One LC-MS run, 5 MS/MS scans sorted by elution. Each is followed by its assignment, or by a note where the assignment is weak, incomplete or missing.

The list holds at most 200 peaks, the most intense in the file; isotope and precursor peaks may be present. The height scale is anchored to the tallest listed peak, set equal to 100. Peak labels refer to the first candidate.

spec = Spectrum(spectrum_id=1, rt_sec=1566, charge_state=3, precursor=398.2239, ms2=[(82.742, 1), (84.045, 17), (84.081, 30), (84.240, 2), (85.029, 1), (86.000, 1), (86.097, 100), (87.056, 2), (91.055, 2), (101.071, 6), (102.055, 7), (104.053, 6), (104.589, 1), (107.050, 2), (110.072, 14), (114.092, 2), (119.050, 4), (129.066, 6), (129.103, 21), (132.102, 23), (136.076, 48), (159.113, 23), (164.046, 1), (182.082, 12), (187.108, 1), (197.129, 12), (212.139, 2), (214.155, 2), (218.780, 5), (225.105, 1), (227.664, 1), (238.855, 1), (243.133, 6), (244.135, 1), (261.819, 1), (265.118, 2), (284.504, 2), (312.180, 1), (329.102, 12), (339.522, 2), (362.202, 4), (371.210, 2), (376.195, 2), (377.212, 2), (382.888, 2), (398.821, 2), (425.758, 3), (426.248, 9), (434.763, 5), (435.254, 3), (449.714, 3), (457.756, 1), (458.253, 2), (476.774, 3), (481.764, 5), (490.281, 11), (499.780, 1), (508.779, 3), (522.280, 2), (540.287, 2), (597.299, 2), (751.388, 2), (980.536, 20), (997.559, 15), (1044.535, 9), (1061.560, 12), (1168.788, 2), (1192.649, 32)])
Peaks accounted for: no ion series assigned
Peptide call: no confident match

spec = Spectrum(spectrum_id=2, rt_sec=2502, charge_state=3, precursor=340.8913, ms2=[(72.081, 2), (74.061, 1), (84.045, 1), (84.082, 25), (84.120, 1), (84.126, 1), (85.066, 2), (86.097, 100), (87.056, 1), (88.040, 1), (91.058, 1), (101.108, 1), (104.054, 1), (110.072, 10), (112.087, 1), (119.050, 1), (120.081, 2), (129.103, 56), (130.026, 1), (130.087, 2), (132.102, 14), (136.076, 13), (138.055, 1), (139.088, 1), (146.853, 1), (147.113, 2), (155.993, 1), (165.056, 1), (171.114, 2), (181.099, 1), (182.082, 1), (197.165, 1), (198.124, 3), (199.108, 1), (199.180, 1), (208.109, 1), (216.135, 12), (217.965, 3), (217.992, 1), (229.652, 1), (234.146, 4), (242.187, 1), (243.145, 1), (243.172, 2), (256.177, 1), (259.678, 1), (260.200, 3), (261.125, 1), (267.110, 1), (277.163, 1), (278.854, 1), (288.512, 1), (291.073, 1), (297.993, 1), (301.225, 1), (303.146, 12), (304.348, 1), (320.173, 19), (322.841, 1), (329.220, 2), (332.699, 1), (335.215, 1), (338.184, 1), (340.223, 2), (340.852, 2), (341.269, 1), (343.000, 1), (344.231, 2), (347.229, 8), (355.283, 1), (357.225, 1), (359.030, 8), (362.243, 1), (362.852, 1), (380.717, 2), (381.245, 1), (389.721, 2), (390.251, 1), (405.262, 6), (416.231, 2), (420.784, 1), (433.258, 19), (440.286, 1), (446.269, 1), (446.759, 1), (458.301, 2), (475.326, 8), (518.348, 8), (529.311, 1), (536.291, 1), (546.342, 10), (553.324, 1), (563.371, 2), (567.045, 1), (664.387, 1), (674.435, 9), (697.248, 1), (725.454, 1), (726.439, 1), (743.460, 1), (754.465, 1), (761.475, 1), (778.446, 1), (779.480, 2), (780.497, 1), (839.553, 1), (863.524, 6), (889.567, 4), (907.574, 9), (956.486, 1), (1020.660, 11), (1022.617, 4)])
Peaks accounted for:
132.102	y1
260.200	y2
347.229	y3
475.326	y4
320.173	b2
433.258	b3
546.342	b4
674.435	b5
761.475	b6
889.567	b7
242.187	y2-H2O
243.172	y2-NH3
329.220	y3-H2O
458.301	y4-NH3
229.652	y4-NH3 2+
420.784	y7-NH3 2+
303.146	b2-NH3
416.231	b3-NH3
529.311	b4-NH3
743.460	b6-H2O
405.262	a3
518.348	a4
335.215	precursor-NH3 3+
1020.660	precursor
198.124	internal KS-H2O
216.135	internal KS
344.231	internal KSK
84.082	imm(K-NH3)
86.097	imm(L/I)
101.108	imm(K)
112.087	imm(R-NH3)
136.076	imm(Y)
Peptide call: YRLLKSKL
Match confidence: 0.95
Chemical formula: C48H85N13O11
Intensity explained: 65%
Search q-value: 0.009
Order taken from the database: Y1-R2

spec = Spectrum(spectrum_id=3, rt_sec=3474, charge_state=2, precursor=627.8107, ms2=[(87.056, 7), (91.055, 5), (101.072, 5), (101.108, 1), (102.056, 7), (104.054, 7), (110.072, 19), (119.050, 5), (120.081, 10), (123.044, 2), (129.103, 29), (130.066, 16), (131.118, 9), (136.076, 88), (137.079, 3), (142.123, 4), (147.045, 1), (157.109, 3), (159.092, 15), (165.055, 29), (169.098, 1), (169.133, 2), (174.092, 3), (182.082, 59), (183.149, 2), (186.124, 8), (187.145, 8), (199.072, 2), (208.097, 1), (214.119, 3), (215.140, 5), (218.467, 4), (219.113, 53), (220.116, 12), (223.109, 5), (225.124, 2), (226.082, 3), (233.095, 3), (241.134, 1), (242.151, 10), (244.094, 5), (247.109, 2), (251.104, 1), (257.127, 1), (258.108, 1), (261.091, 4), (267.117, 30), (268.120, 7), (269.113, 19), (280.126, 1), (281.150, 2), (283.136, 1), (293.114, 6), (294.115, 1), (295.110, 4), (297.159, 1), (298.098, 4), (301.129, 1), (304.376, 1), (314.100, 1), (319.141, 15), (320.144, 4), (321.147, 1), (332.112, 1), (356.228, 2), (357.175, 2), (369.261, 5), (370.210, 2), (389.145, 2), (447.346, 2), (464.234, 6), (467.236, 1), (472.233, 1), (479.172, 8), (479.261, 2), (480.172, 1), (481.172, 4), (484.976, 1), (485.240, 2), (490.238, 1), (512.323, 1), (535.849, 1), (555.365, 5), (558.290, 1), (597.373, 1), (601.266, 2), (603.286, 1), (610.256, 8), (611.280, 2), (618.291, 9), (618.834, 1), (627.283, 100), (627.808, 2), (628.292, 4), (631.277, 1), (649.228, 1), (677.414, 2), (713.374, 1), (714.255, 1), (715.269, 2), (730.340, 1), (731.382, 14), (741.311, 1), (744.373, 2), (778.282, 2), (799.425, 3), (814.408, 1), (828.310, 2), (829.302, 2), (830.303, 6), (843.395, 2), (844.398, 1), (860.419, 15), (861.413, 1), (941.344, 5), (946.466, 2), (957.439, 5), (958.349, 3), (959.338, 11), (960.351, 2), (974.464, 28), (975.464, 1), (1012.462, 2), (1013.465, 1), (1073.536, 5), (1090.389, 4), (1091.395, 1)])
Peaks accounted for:
182.082	y1
281.150	y2
490.238	b4
618.291	b5
731.382	b6
860.419	b7
974.464	b8
1073.536	b9
601.266	b5-NH3
713.374	b6-H2O
843.395	b7-NH3
957.439	b8-NH3
101.108	a1
946.466	a8
627.808	precursor 2+
357.175	internal LEN
485.240	internal QLEN
87.056	imm(N)
101.072	imm(Q)
102.056	imm(E)
104.054	imm(M)
136.076	imm(Y)
137.079	imm(Y) isotope
844.398	b7-NH3 isotope
975.464	b8 isotope
Peptide call: KTMEQLENVY
Match confidence: 0.85
Not ruled out: other - 0.15
Chemical formula: C54H87N13O19S
Intensity explained: 31%
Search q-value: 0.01
Order taken from the database: K1-E4

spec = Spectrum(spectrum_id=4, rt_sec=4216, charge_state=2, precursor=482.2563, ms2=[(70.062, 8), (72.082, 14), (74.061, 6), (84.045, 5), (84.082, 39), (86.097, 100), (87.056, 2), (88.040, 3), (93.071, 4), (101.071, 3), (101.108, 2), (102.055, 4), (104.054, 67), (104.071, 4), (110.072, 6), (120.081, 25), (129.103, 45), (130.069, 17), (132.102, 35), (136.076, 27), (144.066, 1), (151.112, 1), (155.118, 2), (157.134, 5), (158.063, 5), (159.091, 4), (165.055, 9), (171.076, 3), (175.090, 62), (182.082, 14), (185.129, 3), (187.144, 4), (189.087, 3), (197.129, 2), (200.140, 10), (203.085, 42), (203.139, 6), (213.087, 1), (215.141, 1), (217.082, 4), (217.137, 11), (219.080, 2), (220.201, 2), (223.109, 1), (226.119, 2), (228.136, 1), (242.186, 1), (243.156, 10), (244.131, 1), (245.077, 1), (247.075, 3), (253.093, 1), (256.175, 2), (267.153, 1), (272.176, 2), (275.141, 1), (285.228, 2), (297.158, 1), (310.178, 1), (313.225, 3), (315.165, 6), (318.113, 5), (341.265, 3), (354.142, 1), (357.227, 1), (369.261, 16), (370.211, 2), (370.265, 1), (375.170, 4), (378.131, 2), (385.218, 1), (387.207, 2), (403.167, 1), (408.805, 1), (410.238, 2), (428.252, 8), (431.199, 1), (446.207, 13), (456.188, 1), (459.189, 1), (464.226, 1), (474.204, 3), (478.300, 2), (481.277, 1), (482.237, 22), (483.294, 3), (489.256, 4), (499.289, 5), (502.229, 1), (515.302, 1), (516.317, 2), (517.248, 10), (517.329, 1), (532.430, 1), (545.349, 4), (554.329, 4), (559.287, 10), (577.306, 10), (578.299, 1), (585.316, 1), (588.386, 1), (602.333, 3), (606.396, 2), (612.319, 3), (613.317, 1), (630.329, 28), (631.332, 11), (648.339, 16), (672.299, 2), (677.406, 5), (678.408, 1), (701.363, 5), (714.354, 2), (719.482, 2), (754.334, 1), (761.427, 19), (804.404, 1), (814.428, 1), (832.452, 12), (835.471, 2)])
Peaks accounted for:
132.102	y1
203.139	y2
577.306	y5
648.339	y6
761.427	y7
203.085	b2
387.207	b4
515.302	b5
630.329	b6
185.129	y2-H2O
431.199	y4-H2O
559.287	y5-H2O
612.319	b6-H2O
175.090	a2
602.333	a6
200.140	internal AK
219.080	internal DM-CO
244.131	internal KD
247.075	internal DM
313.225	internal LAK
315.165	internal AKD
318.113	internal DMA
375.170	internal KDM
428.252	internal LAKD
446.207	internal AKDM
84.082	imm(K-NH3)
86.097	imm(L/I)
88.040	imm(D)
101.108	imm(K)
104.054	imm(M)
613.317	b6-H2O isotope
631.332	b6 isotope
Peptide call: MALAKDMAL
Match confidence: 0.98
Chemical formula: C41H74N10O12S2
Intensity explained: 56%
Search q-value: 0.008
Order taken from the database: M1-A2

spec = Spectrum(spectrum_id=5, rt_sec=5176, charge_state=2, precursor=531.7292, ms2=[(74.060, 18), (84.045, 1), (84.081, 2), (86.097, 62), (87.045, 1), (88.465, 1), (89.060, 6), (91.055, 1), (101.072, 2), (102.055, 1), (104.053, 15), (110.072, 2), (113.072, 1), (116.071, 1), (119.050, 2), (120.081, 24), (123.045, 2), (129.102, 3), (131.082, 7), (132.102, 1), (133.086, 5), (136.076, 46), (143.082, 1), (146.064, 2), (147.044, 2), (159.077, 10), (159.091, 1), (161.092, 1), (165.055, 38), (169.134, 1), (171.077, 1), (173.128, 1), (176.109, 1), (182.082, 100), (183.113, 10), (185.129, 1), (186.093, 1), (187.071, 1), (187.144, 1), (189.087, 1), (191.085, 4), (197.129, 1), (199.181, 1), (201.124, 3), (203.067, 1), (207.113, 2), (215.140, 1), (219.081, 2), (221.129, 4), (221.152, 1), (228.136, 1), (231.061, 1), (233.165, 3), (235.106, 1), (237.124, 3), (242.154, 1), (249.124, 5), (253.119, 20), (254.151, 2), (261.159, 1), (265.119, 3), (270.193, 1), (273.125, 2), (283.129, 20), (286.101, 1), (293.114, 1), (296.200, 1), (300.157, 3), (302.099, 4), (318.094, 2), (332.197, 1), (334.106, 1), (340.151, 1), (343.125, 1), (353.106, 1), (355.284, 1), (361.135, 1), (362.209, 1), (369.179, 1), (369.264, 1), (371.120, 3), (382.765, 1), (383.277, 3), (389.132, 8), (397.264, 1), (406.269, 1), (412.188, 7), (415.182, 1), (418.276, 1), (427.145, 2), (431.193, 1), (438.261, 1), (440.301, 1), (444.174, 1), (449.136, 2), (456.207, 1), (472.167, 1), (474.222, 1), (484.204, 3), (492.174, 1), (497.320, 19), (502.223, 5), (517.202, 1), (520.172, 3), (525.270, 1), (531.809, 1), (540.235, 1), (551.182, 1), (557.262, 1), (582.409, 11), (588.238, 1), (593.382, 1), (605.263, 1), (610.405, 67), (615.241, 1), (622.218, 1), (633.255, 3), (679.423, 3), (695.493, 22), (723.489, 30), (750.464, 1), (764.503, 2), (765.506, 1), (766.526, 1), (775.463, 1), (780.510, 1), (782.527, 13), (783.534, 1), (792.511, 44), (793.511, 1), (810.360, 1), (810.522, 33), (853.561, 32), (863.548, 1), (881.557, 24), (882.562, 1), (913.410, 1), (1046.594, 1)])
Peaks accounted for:
182.082	y1
283.129	y2
219.081	b2
334.106	b3
449.136	b4
520.172	b5
633.255	b6
265.119	y2-H2O
412.188	y3-H2O
525.270	y4-H2O
615.241	b6-H2O
191.085	a2
492.174	a5
605.263	a6
300.157	internal DAL
302.099	internal DDA
318.094	internal SDD
332.197	internal ALF
362.209	internal LFT
389.132	internal SDDA
415.182	internal DDAL
74.060	imm(T)
86.097	imm(L/I)
104.053	imm(M)
120.081	imm(F)
136.076	imm(Y)
Peptide call: MSDDALFTY
Match confidence: 0.95
Chemical formula: C47H67N9O17S
Intensity explained: 40%
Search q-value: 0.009
Order taken from the database: M1-S2
Likely co-fragmented peptide: RILGGLLSAY (2+), giving y2 253.119, b2 270.193, y3 340.151, b3 383.277, b4 440.301, b5 497.320, b6 610.405, b7 723.489, b8 810.522, b9 881.557

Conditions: The sample originates from Homo sapiens. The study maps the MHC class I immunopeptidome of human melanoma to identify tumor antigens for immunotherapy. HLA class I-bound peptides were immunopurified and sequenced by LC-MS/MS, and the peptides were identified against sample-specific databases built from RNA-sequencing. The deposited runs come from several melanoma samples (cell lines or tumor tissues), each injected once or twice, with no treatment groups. Sample details: extract: MHC class I immunoprecipitated peptides. No protease digestion was performed before the peptides were measured. Measured on orbitrap.